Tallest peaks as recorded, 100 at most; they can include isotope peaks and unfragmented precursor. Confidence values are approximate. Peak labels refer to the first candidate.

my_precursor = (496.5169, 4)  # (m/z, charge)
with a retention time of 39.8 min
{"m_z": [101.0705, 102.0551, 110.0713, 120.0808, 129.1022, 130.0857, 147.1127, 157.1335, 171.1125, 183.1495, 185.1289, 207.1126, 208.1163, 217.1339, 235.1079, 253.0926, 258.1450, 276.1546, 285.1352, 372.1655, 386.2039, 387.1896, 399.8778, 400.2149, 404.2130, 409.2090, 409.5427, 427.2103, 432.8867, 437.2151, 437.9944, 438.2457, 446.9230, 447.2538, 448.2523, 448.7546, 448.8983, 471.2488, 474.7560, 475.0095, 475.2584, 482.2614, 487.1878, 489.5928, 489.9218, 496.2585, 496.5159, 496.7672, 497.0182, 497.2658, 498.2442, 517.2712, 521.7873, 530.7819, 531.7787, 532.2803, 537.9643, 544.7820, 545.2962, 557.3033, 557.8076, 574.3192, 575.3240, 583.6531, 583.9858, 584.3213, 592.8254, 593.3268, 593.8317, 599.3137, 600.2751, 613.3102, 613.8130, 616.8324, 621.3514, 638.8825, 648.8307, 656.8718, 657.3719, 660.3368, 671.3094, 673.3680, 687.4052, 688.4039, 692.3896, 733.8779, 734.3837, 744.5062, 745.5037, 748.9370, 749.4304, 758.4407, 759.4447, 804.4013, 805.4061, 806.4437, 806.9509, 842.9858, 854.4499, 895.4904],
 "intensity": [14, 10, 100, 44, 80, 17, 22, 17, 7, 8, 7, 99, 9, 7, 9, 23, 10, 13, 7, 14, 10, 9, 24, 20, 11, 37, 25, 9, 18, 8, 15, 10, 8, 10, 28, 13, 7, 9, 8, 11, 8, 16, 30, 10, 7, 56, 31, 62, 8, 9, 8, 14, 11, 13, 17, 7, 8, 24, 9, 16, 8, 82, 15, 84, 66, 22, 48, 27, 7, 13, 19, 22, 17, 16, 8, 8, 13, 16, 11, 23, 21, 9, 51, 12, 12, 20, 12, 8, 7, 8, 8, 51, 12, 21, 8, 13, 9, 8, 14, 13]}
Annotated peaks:
101.0705: Imm-Q
102.0551: Imm-E
110.0713: Imm-H
120.0808: Imm-F
129.1022: y1-H2O
130.0857: y1-NH3
147.1127: y1
157.1335: int(LA-CO)
171.1125: int(LG)
185.1289: int(LA)
207.1126: a2
208.1163: a2+i
235.1079: b2
253.0926: int(HD)
258.1450: y2-H2O
276.1546: y2
285.1352: int(FH)
372.1655: b3
386.2039: y3-H2O
387.1896: y3-NH3
404.2130: y3
409.2090: b11^3
409.5427: b11^3+i
427.2103: b8-NH3^2
432.8867: b12^3
437.2151: int(HDLA)
437.9944: y16^4
438.2457: y12^3
448.2523: y8^2
448.7546: y8^2+i
471.2488: b9^2
474.7560: y17^4
475.0095: y17^4+i
475.2584: y17^4+2i
487.1878: b4
489.5928: b14^3
496.5159: prec^4
496.7672: prec^4+i
497.0182: prec^4+2i
497.2658: prec^4+3i
521.7873: y9^2
537.9643: y15^3
544.7820: b10^2
557.3033: y10^2
557.8076: y10^2+i
574.3192: y5
575.3240: y5+i
583.6531: y16^3
583.9858: y16^3+i
584.3213: y16^3+2i
592.8254: y11^2
593.3268: y11^2+i
593.8317: y11^2+2i
600.2751: b5
613.3102: b11^2
613.8130: b11^2+i
648.8307: b12^2
656.8718: y12^2
657.3719: y12^2+i
671.3094: b6
687.4052: y6
688.4039: y6+i
692.3896: y13^2
733.8779: b14^2
734.3837: b14^2+i
748.9370: y14^2
758.4407: y7
759.4447: y7+i
806.4437: y15^2
806.9509: y15^2+i
854.4499: b16^2
895.4904: y8
Best candidate: SFHDLAKAAFHALGLQEK (prob. 99%)
PTMs: none
Molecular formula: C91H139N25O25
Calculated monoisotopic mass: 1982.0374 Da
Intensity explained: 82%
Bond coverage: 17 of 17
Source protein: ADP-L-glycero-D-manno-heptose-6-epimerase (hldD, B2UQ57)
Residues: 255-272
Taxon: Akkermansia muciniphila
Neutral mass: 1982.038 Da

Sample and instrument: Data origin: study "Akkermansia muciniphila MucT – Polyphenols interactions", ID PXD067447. The sample analysed here came from Akkermansia muciniphila ATCC BAA-835. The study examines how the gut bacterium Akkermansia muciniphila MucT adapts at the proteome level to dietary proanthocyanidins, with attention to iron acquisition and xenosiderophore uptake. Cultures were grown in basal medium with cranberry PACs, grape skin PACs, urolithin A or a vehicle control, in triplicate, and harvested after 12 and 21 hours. Experimental condition: strain: MucT (ATCC BAA-835); material: cells; medium: basal medium; treatment: vehicle control; time: 21 h. Peptides were produced with trypsin as the protease. For these measurements the instrument was Orbitrap Exploris 480 and fragmentation was done by HCD.